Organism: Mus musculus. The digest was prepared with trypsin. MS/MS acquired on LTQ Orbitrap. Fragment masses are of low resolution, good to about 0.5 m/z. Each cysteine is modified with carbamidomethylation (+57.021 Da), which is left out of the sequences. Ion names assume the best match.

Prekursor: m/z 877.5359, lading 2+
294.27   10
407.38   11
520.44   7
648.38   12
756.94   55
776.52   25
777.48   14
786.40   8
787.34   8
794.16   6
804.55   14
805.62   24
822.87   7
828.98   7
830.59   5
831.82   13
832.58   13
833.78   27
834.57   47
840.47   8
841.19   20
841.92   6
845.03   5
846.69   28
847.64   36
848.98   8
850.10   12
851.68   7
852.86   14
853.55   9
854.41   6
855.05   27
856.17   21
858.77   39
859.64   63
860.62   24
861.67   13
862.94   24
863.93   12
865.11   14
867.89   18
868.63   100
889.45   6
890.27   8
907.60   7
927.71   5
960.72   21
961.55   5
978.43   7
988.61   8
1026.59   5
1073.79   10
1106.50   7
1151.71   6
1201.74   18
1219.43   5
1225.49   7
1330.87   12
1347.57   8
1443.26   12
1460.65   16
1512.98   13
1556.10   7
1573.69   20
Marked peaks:
294.27 y2 +LR[+6.0201]
407.38 y3 +L
520.44 y4 +L
648.38 y5 +Q
776.52 y6 +Q
847.64 y7 +A
960.72 y8 +L
1073.79 y9 +L
1201.74 y10 +Q
1512.98 y13 +PDV
756.94 y13²⁺
907.60 b8
978.43 b9 +A
1106.50 b10 +Q
1347.57 b12 +QL
1460.65 b13 +L
830.59 y7-NH3
804.55 y14-H2O²⁺
889.45 b8-H2O
1330.87 b12-NH3
1556.10 b14-H2O
868.63 parent-H2O²⁺
Peptide call: QLPDVQLLAQQLLLR[+6.0201]
Match probability: 99%
Elemental formula: C73[13C]6H138N22O22; Theoretical neutral mass: 1753.0557 Da; Mass error: +0.9 ppm; Bonds covered: 10 of 14; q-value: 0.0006; Protein's organism: Mus musculus